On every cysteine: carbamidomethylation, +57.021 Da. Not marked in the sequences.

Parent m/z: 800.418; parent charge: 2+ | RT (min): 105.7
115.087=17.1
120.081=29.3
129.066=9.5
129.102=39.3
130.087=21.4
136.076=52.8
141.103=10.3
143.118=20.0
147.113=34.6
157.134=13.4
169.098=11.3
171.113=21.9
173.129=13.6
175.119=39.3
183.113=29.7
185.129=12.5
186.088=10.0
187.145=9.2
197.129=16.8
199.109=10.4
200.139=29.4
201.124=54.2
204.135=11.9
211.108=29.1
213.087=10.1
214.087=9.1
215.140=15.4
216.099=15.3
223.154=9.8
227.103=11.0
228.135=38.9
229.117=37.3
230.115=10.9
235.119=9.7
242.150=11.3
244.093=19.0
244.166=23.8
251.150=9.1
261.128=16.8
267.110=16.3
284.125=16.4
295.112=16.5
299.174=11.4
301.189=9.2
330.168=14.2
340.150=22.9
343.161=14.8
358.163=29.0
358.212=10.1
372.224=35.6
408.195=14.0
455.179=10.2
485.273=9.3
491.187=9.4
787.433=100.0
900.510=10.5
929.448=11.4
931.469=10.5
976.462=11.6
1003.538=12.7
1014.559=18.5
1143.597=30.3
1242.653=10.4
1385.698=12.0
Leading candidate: EVEVENIPTEVSVR (99%)
Formula: C68H114N18O26; Calculated mass: 1598.8152 Da; Share of listed intensity explained: 33%; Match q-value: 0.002; Organism: Caenorhabditis elegans
Fragment assignments: 175.119: y1, 201.124: a2, 211.108: b2-H2O, 229.117: b2, 330.168: a3, 340.150: b3-H2O, 343.161: int(VEN), 358.163: b3, 787.433: y7, 900.510: y8, 1014.559: y9, 1143.597: y10, 1242.653: y11

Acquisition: The study's record names Caenorhabditis elegans and Homo sapiens. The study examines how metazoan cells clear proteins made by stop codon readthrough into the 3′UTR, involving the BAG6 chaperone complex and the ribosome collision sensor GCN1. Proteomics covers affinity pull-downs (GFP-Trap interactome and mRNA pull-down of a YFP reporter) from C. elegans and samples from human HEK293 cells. Digestion enzyme: trypsin. Measured on Q Exactive HF (HCD).